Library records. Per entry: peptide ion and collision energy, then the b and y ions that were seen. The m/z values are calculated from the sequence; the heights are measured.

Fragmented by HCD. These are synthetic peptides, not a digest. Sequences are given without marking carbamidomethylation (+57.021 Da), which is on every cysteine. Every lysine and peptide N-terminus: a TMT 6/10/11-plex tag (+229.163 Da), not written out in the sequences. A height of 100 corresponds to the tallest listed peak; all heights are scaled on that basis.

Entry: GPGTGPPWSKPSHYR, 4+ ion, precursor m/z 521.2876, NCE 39
175.119 11 y1
287.192 14 b1
330.167 1 y5++
338.182 3 y2
441.266 13 b3
462.921 5 y9+++
495.272 9 y10+++
508.796 5 y6++
542.314 21 b4
552.312 26 y7++
562.273 1 y4
582.323 3 b13+++
599.335 91 b5
645.351 25 y8++
659.326 18 y5
693.878 100 y9++
742.404 6 y10++
770.915 2 y11++
1103.616 2 y7

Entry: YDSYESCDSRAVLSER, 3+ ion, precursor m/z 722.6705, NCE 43
175.119 98 y1
304.162 7 y2
391.194 20 y3
393.234 15 b1
415.746 3 y7++
459.262 100 y8++
504.278 26 y4
508.260 49 b2
516.775 2 y9++
595.292 38 b3
596.791 2 y10++
603.346 17 y5
640.307 11 y11++
674.383 33 y6
746.814 7 b10++
758.356 22 b4
782.333 4 b11++
786.360 1 y13++
829.876 11 y14++
831.867 4 b12++
887.398 17 b5
888.409 8 b13++
917.516 2 y8
931.925 1 b14++
974.430 5 b6
996.446 2 b15++
1134.461 2 b7
1249.488 6 b8

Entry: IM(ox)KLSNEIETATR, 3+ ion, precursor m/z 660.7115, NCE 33
175.119 100 y1
276.167 7 y2
343.254 44 b1
347.204 7 y3
424.277 15 b3++
448.251 74 y4
480.819 26 b4++
490.290 4 b2
524.335 19 b5++
577.294 19 y5
581.357 15 b6++
645.878 63 b7++
690.378 30 y6
702.420 22 b8++
745.922 15 y11++
766.942 41 b9++
817.465 19 b10++
819.421 19 y7
852.984 11 b11++
903.508 15 b12++
933.464 11 y8
1020.496 11 y9
1133.580 7 y10

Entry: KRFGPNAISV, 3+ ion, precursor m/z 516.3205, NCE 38
118.086 16 y1
205.118 43 y2
372.268 2 b2++
474.313 2 b4++
522.840 2 b5++
579.861 69 b6++
615.380 100 b7++
671.922 18 b8++
715.438 8 b9++
1158.715 1 b6

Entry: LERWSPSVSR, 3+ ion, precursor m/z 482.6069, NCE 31
175.119 53 y1
262.151 5 y2
273.156 36 y5++
314.703 60 b3++
316.672 9 y6++
343.254 9 b1
361.219 7 y3
407.742 8 b4++
448.251 20 y4
451.258 25 b5++
472.297 24 b2
487.762 28 y8++
543.301 42 b7++
545.304 100 y5
552.283 7 y9++
592.835 40 b8++
632.336 31 y6
636.351 62 b9++
818.416 36 y7
1085.594 3 b7

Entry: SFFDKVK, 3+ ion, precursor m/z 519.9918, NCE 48
317.202 80 b1
376.276 100 y1
416.805 30 y3++
464.271 34 b2
474.318 5 y4++
475.344 43 y2
542.316 7 b5++
547.852 3 y5++
591.850 2 b6++
611.339 13 b3
621.387 3 y6++
726.366 60 b4
832.602 1 y3
947.629 2 y4
1083.624 1 b5

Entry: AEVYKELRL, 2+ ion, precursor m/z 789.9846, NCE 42
288.203 51 y2
301.207 57 b1
401.287 82 y3
430.250 100 b2
525.323 17 b5++
525.829 8 y6++
529.318 55 b3
530.330 17 y4
575.363 11 y7++
589.845 35 b6++
646.387 22 b7++
692.382 40 b4
724.437 24 b8++
887.588 10 y5
1049.640 9 b5
1050.651 20 y6
1149.719 22 y7
1178.682 16 b6
1278.762 14 y8
1291.766 19 b7

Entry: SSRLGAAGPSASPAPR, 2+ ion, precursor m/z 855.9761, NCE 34
175.119 100 y1
272.172 90 y2
317.202 28 b1
343.209 7 y3
404.234 17 b2
440.262 66 y4
465.272 7 b8++
527.294 28 y5
557.314 34 b10++
560.335 45 b3
592.833 41 b11++
598.331 17 y6
636.349 100 b12++
654.363 21 y14++
673.419 7 b4
684.875 24 b13++
685.363 21 y7
697.879 24 y15++
720.394 79 b14++
730.441 7 b5
768.920 28 b15++
782.416 24 y8
801.478 7 b6
839.437 48 y9
872.515 17 b7
910.474 34 y10
929.537 14 b8
981.511 17 y11
1038.533 76 y12
1113.621 14 b10
1151.617 90 y13
1184.658 24 b11
1271.691 59 b12
1394.750 10 y15
1439.780 41 b14
1536.833 69 b15

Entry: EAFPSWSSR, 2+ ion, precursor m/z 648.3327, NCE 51
175.119 43 y1
262.151 9 y2
349.183 5 y3
359.213 100 b1
430.250 90 b2
535.262 5 y4
577.318 58 b3
622.294 4 y5
674.371 5 b4
719.347 7 y6
761.403 6 b5
937.453 2 y8

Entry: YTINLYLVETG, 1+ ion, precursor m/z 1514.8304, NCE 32
393.234 11 b1
494.281 29 b2
607.365 24 b3
721.408 71 b4
834.492 77 b5
997.556 100 b6
1110.640 70 b7
1209.708 33 b8
1338.751 16 b9
1439.798 4 b10

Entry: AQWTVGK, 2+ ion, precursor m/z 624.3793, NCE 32
301.207 89 b1
376.276 63 y1
429.266 100 b2
433.297 91 y2
532.366 41 y3
615.345 77 b3
633.413 79 y4
716.393 41 b4
815.461 37 b5
819.493 60 y5
872.483 18 b6
947.551 40 y6

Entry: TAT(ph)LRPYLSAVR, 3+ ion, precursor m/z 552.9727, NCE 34
175.119 42 y1
274.187 2 y2
331.218 4 b1
345.224 2 y3
402.255 6 b2
403.232 15 y7++
426.731 24 b5++
432.257 9 y4
481.283 17 y8++
537.825 100 y9++
545.341 12 y5
556.789 1 b7++
708.404 6 y6
741.900 1 b11++
805.457 71 y7

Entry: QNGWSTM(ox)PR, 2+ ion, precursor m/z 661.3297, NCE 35
175.119 63 y1
272.172 65 y2
358.229 100 b1
419.207 4 y3
472.272 32 b2
529.293 37 b3
715.372 48 b4
802.405 28 b5
850.388 8 y7
903.452 45 b6
964.431 15 y8
1050.488 19 b7
1147.540 4 b8